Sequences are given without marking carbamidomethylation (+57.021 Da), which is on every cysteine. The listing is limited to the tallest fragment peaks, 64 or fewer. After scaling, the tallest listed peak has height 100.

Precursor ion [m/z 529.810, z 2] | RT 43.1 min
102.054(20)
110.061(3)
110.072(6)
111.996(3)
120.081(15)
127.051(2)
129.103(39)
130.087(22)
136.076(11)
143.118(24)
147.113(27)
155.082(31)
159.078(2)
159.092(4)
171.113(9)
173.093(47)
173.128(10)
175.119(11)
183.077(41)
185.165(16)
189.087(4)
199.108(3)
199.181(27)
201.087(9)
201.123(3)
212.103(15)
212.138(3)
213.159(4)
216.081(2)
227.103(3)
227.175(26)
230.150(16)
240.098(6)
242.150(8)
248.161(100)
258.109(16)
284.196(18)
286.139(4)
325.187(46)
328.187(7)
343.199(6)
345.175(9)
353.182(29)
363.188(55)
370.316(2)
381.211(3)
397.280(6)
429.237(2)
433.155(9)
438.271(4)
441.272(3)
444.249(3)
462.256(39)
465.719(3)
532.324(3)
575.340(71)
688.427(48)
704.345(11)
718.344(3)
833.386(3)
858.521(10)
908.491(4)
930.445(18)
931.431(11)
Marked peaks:
| m/z | ion |
|---|---|
| 102.054 | a1 |
| 129.103 | y1-H2O |
| 130.087 | y1-NH3 |
| 143.118 | int. GL-CO |
| 147.113 | y1 |
| 171.113 | int. GL |
| 173.093 | a2 |
| 183.077 | b2-H2O |
| 185.165 | int. LV-CO |
| 199.181 | int. LI-CO |
| 201.087 | b2 |
| 213.159 | int. LV |
| 227.175 | int. LI |
| 230.150 | y2-H2O |
| 240.098 | b3-H2O |
| 242.150 | int. AGL |
| 248.161 | y2 |
| 258.109 | b3 |
| 284.196 | int. GLI |
| 328.187 | int. LVD |
| 345.175 | y3-H2O |
| 353.182 | b4-H2O |
| 363.188 | y3 |
| 397.280 | int. GLIL |
| 429.237 | int. LVDT |
| 441.272 | int. ILVD |
| 444.249 | y4-H2O |
| 462.256 | y4 |
| 575.340 | y5 |
| 688.427 | y6 |
Potential peptides:
* EAGLILVDTK (firm, 99%)
PTMs: none
Theoretical neutral mass: 1057.6019 Da
Backbone bonds with an ion: 8 of 9
Source protein: Phosphoribosylaminoimidazole-succinocarboxamide synthase (purC, S6A952)
Protein positions: 199-208
Neutral mass: 1057.605 Da
Apparently also in the isolation window: GDILGTVPEGSFTHR/3 at m/z 529.27, with y1 175.119, b3 286.139, y6 704.345, y7 833.386, y8 930.445

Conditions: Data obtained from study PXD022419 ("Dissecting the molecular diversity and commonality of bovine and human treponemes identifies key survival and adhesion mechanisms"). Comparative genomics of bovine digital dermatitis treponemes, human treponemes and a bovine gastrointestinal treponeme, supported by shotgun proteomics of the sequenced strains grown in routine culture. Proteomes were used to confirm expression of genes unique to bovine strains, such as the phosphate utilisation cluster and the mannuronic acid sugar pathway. Sample details: organism: Treponema pedis; material: cell pellet. Proteins were proteolysed with trypsin. Tandem mass spectra were obtained on Q Exactive.